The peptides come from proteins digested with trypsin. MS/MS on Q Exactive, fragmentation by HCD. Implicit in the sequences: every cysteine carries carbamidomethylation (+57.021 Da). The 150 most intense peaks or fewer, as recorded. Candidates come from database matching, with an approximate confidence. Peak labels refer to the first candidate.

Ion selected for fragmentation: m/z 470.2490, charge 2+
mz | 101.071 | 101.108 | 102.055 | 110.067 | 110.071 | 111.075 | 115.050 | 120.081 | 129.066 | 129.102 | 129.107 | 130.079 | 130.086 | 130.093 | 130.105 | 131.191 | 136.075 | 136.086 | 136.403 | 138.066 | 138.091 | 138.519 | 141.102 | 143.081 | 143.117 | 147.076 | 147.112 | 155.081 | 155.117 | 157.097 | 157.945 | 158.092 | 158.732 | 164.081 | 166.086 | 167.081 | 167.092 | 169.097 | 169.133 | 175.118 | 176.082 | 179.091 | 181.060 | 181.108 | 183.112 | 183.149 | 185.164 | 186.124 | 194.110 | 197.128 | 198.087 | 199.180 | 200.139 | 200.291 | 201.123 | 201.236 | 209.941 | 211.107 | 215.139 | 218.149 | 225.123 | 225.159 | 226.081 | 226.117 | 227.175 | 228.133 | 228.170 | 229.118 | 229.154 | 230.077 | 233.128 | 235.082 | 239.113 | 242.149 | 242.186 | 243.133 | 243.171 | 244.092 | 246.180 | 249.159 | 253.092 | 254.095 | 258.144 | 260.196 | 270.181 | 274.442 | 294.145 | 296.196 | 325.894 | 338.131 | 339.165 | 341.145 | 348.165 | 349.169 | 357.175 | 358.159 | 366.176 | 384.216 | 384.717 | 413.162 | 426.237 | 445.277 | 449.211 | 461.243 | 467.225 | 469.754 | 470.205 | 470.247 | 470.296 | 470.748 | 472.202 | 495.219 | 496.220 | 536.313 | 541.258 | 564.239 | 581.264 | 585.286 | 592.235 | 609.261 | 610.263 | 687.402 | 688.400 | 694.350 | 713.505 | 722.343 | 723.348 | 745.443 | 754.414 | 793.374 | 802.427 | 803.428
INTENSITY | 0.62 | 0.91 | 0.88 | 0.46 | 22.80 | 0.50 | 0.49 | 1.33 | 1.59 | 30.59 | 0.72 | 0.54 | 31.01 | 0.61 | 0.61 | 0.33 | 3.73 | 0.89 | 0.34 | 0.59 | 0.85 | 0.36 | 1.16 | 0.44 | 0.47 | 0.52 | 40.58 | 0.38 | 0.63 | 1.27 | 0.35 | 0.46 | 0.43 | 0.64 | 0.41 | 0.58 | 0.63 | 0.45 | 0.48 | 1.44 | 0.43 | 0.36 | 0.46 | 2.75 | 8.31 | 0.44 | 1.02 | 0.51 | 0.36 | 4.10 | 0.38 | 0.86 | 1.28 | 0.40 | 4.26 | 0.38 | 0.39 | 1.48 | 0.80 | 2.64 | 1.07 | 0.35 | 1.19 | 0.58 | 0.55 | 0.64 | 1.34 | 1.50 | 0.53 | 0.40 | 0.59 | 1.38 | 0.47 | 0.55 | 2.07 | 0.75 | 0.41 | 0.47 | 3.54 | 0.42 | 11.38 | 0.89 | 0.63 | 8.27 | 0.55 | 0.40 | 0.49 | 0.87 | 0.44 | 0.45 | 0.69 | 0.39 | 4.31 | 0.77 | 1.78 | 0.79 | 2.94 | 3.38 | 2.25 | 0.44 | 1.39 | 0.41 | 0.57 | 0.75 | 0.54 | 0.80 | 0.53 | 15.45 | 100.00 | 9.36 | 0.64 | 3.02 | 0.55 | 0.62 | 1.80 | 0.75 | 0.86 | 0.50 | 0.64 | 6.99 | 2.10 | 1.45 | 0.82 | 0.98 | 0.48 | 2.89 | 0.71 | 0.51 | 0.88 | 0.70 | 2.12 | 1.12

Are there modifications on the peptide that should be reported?
No modification to report.

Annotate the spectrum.
147.112 (y1 +K); 218.149 (y2 +A); 445.277 (y4 +NI); 687.402 (y6 +LE); 802.427 (y7 +D); 253.092 (b2 +HD); 366.176 (b3 +L); 495.219 (b4 +E); 609.261 (b5 +N); 722.343 (b6 +I); 793.374 (b7 +A); 129.102 (y1-H2O); 130.086 (y1-NH3); 200.139 (y2-H2O); 201.123 (y2-NH3); 235.082 (b2-H2O); 348.165 (b3-H2O); 592.235 (b5-NH3); 467.225 (a4); 581.264 (a5); 694.350 (a6); 461.243 (parent-H2O^2); 470.247 (parent^2); 215.139 (int. LE-CO); 225.123 (int. LE-H2O); 226.081 (int. EN-H2O); 228.133 (int. NI); 229.118 (int. DL); 243.133 (int. LE); 244.092 (int. EN); 339.165 (int. LEN-H2O); 357.175 (int. LEN); 358.159 (int. DLE); 472.202 (int. DLEN); 101.108 (imm. K); 102.055 (imm. E); 110.071 (imm. H); 111.075 (imm. H isotope); 254.095 (b2 isotope); 349.169 (b3-H2O isotope); 470.748 (parent^2 isotope); 496.220 (b4 isotope); 610.263 (b5 isotope); 688.400 (y6 isotope); 723.348 (b6 isotope); 803.428 (y7 isotope)

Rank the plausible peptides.
1. HDLENIAK (confidence 99%)

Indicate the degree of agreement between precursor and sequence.
We calculate m/z 470.2483, so the error is +1.4 ppm.

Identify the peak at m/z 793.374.
The peak at m/z 793.374 is b7: the first 7 residues (HDLENIA), charge 1+.

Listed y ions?
y1, y2, y4, y6 and y7.

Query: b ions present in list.
b2, b3, b4, b5, b6 and b7.